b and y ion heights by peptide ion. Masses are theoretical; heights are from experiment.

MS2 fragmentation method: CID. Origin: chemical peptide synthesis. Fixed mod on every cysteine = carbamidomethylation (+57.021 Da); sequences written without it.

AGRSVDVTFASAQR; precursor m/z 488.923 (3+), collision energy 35
ion at 175.119, 3 (y1)
ion at 186.603, 3 (b4(2+))
ion at 231.127, 2 (y4(2+))
ion at 266.646, 5 (y5(2+))
ion at 285.167, 2 (b3)
ion at 293.651, 2 (b6(2+))
ion at 303.178, 12 (y2)
ion at 340.180, 36 (y6(2+))
ion at 343.185, 15 (b7(2+))
ion at 372.199, 2 (b4)
ion at 374.215, 32 (y3)
ion at 390.704, 19 (y7(2+))
ion at 393.709, 48 (b8(2+))
ion at 440.238, 11 (y8(2+))
ion at 461.247, 100 (y4)
ion at 467.243, 67 (b9(2+))
ion at 471.267, 23 (b5)
ion at 497.751, 2 (y9(2+))
ion at 502.762, 37 (b10(2+))
ion at 532.284, 79 (y5)
ion at 546.278, 39 (b11(2+))
ion at 547.285, 8 (y10(2+))
ion at 581.796, 5 (b12(2+))
ion at 586.294, 9 (b6)
ion at 590.801, 3 (y11(2+))
ion at 645.826, 21 (b13(2+))
ion at 668.852, 5 (y12(2+))
ion at 679.352, 33 (y6)
ion at 685.363, 20 (b7)
ion at 697.363, 2 (y13(2+))
ion at 780.400, 5 (y7)
ion at 786.410, 28 (b8)
ion at 933.479, 4 (b9)

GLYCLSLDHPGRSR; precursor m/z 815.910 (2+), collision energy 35
ion at 469.252, 1 (y8(2+))
ion at 475.274, 3 (y4)
ion at 494.207, 2 (b4)
ion at 512.768, 1 (y9(2+))
ion at 569.310, 1 (y10(2+))
ion at 572.326, 6 (y5)
ion at 607.291, 4 (b5)
ion at 649.325, 5 (y11(2+))
ion at 685.338, 2 (b12(2+))
ion at 694.323, 4 (b6)
ion at 709.385, 100 (y6)
ion at 728.854, 1 (b13(2+))
ion at 730.857, 2 (y12(2+))
ion at 787.399, 2 (y13(2+))
ion at 807.407, 43 (b7)
ion at 824.412, 1 (y7)
ion at 922.434, 16 (b8)
ion at 1059.493, 6 (b9)
ion at 1456.700, 2 (b13)

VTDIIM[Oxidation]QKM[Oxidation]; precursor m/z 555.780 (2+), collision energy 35
ion at 166.053, 14 (y1)
ion at 201.123, 23 (b2)
ion at 294.148, 14 (y2)
ion at 316.150, 32 (b3)
ion at 341.667, 4 (y5(2+))
ion at 398.209, 3 (y6(2+))
ion at 422.207, 18 (y3)
ion at 429.234, 41 (b4)
ion at 455.722, 20 (y7(2+))
ion at 473.257, 14 (b8(2+))
ion at 506.246, 29 (y8(2+))
ion at 542.318, 33 (b5)
ion at 569.242, 79 (y4)
ion at 682.326, 100 (y5)
ion at 689.354, 13 (b6)
ion at 795.410, 26 (y6)
ion at 817.412, 15 (b7)
ion at 910.437, 72 (y7)
ion at 945.507, 51 (b8)
ion at 1011.485, 6 (y8)

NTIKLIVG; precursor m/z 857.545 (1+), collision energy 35
ion at 329.182, 6 (b3)
ion at 457.277, 5 (b4)
ion at 529.371, 5 (y5)
ion at 570.361, 25 (b5)
ion at 642.455, 3 (y6)
ion at 683.445, 73 (b6)
ion at 782.513, 100 (b7)